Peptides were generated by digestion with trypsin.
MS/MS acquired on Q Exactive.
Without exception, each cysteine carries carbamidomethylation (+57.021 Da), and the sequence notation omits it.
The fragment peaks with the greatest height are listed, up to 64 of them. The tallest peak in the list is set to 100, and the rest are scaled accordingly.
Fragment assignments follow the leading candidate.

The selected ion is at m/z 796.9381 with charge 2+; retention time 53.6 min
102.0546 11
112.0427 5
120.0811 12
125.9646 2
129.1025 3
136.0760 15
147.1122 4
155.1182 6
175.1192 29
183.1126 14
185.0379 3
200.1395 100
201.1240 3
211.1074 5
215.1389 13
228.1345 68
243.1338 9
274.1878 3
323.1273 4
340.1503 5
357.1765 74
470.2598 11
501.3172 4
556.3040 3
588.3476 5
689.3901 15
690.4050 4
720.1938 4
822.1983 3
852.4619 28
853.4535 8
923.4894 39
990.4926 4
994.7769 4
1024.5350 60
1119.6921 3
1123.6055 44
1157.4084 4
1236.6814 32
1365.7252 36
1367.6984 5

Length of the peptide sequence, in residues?
The peptide has 14 residues.

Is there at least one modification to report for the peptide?
No.

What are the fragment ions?
y1 (175.1192), y2 (274.1878), y4 (501.3172), y5 (588.3476), y6 (689.3901), y7 (852.4619), y8 (923.4894), y9 (1024.5350), y10 (1123.6055), y11 (1236.6814), y12 (1365.7252), b2 (228.1345), b3 (357.1765), b4 (470.2598), b2-NH3 (211.1074), b3-NH3 (340.1503), a2 (200.1395), internal-VT-H2O (183.1126), internal-VT (201.1240), internal-IE-CO (215.1389), internal-IE (243.1338), immonium E (102.0546), immonium Y (136.0760)

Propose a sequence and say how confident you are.
NIEIVTAYTSNIVR
Conf.: confident

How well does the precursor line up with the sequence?
The error is +2.9 ppm, given a calculated m/z of 796.9358.

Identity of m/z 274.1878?
m/z: 274.1878 | Ion: y2 | Description: the last 2 residues (VR), charge 1+